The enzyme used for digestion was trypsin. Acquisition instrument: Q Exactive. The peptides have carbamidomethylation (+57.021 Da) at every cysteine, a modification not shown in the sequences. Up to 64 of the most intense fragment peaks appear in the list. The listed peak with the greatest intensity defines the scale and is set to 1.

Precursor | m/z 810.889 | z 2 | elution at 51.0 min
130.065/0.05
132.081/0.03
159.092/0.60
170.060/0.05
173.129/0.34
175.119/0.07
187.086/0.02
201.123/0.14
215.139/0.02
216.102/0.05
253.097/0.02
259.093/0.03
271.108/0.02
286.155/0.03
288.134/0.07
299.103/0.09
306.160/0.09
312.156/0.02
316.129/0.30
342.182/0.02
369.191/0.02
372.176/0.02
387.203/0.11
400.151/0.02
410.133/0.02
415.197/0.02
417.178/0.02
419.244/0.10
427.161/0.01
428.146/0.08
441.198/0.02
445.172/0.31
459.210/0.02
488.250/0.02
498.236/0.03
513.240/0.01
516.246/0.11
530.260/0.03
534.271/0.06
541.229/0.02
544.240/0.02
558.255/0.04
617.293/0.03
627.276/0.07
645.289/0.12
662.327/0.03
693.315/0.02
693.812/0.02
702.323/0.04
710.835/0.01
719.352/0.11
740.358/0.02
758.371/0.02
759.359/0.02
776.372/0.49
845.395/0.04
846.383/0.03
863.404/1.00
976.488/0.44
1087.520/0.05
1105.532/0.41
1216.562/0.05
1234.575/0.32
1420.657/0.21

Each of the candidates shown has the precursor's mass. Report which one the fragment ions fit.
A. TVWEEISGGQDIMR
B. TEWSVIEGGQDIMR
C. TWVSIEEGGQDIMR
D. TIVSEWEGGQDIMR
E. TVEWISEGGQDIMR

TVWEEISGGQDIMR (A).

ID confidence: 99%
Fragment ions: 159.092 (Imm-W); 173.129 (a2); 175.119 (y1); 201.123 (b2); 259.093 (int EE); 286.155 (int VW); 288.134 (int WE-CO); 306.160 (y2); 316.129 (int WE); 369.191 (b3-H2O); 372.176 (int EEI); 387.203 (b3); 415.197 (int VWE); 419.244 (y3); 427.161 (int WEE-H2O); 445.172 (int WEE); 459.210 (int EEIS); 488.250 (a4); 498.236 (b4-H2O); 516.246 (b4); 534.271 (y4); 544.240 (int VWEE); 558.255 (int WEEI); 617.293 (a5); 627.276 (b5-H2O); 645.289 (b5); 662.327 (y5); 702.323 (y6-NH3); 710.835 (y12(2+)); 719.352 (y6); 740.358 (b6-H2O); 758.371 (b6); 776.372 (y7); 846.383 (y8-NH3); 863.404 (y8); 976.488 (y9); 1105.532 (y10); 1216.562 (y11-H2O); 1234.575 (y11); 1420.657 (y12)